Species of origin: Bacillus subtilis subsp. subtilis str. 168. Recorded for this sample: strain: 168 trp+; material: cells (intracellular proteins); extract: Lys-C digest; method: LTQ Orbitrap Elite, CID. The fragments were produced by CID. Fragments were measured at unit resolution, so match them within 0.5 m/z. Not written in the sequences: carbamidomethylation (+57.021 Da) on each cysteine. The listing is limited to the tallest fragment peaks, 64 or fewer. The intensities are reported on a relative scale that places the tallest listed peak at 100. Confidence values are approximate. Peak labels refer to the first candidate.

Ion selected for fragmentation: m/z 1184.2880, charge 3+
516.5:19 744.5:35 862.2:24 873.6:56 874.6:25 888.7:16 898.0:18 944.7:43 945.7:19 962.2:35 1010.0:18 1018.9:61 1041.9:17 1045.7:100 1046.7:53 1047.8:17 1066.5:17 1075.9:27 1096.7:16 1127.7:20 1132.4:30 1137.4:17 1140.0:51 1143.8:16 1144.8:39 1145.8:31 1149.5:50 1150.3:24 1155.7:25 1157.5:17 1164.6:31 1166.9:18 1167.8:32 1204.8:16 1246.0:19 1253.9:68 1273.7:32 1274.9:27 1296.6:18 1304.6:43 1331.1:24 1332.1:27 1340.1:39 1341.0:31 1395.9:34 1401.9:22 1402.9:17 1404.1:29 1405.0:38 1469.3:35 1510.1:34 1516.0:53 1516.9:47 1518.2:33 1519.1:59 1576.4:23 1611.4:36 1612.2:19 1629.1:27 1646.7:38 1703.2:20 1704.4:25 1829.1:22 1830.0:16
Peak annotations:
516.5  y(5)
744.5  y(7)
862.2  b(17)^2
873.6  y(8)
874.6  y(8) M+1
888.7  b(18)-H2O^2
898.0  b(18)^2
944.7  y(9)
945.7  y(9) M+1
962.2  b(19)^2
1018.9  b(20)^2
1045.7  y(10)
1046.7  y(10) M+1
1075.9  b(21)^2
1096.7  b(11)
1127.7  y(11)-NH3
1140.0  b(22)^2
1144.8  y(11)
1145.8  y(11) M+1
1253.9  b(24)^2
1273.7  y(12)
1304.6  b(25)^2
1331.1  b(26)-H2O^2
1340.1  b(26)^2
1395.9  b(14)
1401.9  y(13)
1402.9  y(13) M+1
1516.0  y(14)
1516.9  y(14) M+1
1518.2  b(29)^2
1629.1  y(15)
1646.7  b(32)^2
1703.2  b(33)^2
1829.1  y(17)
1830.0  y(17) M+1
Likeliest peptide: GGAM(ox)RVPTPNVSLVDLVAELNQEVTAEEVNAALK
Conf.: confident, 99%
Molecular formula: C152H256N42O53S
Calculated monoisotopic mass: 3549.8349 Da
Bond coverage: 16 of 33
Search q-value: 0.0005
Protein's organism: Bacillus subtilis
Precursor neutral mass: 3549.842 Da
Cleavage: one end was not made by the enzyme